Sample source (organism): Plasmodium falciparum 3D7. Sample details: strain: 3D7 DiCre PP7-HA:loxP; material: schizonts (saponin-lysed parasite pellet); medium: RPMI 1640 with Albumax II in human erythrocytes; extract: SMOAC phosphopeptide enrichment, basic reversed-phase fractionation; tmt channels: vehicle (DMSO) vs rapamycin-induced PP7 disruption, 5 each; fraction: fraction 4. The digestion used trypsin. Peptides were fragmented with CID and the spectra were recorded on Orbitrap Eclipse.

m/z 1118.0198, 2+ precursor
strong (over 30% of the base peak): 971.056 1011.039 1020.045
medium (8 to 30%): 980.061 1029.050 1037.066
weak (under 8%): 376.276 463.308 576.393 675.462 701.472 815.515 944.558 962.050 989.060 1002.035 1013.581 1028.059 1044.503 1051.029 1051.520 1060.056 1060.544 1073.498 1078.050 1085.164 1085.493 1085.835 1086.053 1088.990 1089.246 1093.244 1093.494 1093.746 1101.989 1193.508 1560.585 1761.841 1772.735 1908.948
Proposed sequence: [+229.1629]-NK[+229.1629]NES[+79.9663]S[+79.9663]S[+79.9663]DVLSK[+229.1629] (0.90)
Formula: C76[13C]12H153N19[15N]3O38P3
Monoisotopic mass: 2234.0243 Da
Error: +0.4 ppm
Cleavages seen: 7 of 11
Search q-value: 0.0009
Stretches of unproven order: N1-K2, S5-D8
Annotated peaks: 376.276 y1, 463.308 y2, 576.393 y3, 675.462 y4, 701.472 b2, 815.515 b3, 944.558 b4, 1013.581 b5-H3PO4, 1193.508 y8-H3PO4, 1560.585 b8, 1772.735 b10